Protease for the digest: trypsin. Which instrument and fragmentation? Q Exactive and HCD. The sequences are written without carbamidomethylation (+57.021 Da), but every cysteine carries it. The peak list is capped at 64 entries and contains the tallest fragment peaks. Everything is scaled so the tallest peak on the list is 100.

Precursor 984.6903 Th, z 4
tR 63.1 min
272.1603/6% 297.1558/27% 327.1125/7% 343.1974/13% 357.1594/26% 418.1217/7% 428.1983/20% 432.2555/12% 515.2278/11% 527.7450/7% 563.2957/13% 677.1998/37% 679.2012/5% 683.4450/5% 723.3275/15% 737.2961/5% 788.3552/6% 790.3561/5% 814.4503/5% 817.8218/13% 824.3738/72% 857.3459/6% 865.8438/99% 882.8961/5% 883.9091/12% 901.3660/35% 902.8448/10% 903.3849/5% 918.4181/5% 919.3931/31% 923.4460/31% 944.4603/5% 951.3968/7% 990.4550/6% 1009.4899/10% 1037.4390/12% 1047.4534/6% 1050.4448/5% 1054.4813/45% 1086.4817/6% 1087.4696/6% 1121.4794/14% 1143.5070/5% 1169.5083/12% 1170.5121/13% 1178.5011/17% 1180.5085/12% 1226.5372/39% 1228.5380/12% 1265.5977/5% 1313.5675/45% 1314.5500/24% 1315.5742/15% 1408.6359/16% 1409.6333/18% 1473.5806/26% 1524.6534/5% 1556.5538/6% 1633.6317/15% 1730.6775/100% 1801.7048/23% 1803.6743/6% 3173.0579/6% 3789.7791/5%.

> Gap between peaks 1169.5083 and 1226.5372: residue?
The spacing comes out at 57.0289. That corresponds to glycine (G), residue mass 57.0215.

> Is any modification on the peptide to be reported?
Modifications to report: none.

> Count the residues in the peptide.
Residue count: 35.

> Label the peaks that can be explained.
272.1603 -> internal VAT, 297.1558 -> internal PQA, 343.1974 -> internal VDK, 357.1594 -> b3, 418.1217 -> internal PCC, 428.1983 -> b4, 432.2555 -> y3, 515.2278 -> b5, 527.7450 -> y8²⁺, 563.2957 -> y4, 677.1998 -> internal PCCSGD, 723.3275 -> y5, 737.2961 -> y12²⁺, 790.3561 -> b7, 824.3738 -> y6, 865.8438 -> y14²⁺, 882.8961 -> b16²⁺, 901.3660 -> y15²⁺, 919.3931 -> b8, 923.4460 -> y7, 1009.4899 -> b19-H2O²⁺, 1050.4448 -> b9, 1054.4813 -> y8, 1086.4817 -> y19²⁺, 1121.4794 -> b10, 1169.5083 -> y9, 1170.5121 -> y9 M+1, 1178.5011 -> b11, 1226.5372 -> y10, 1313.5675 -> y11, 1473.5806 -> y12, 1633.6317 -> y13, 1730.6775 -> y14, 1801.7048 -> y15

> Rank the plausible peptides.
MPQASFQEMAGMVDKIVATVAPCCSGDMVTCMKER
Confidence: 99%

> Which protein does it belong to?
Albumin 2 (alb2, Q03156), residues 241 to 275.

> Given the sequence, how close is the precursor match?
The m/z should be 984.6909 in theory, so the error is -0.7 ppm.

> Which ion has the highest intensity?
At m/z 1730.6775 the ion is y14, which denotes the last 14 residues (PCCSGDMVTCMKER), charge 1+.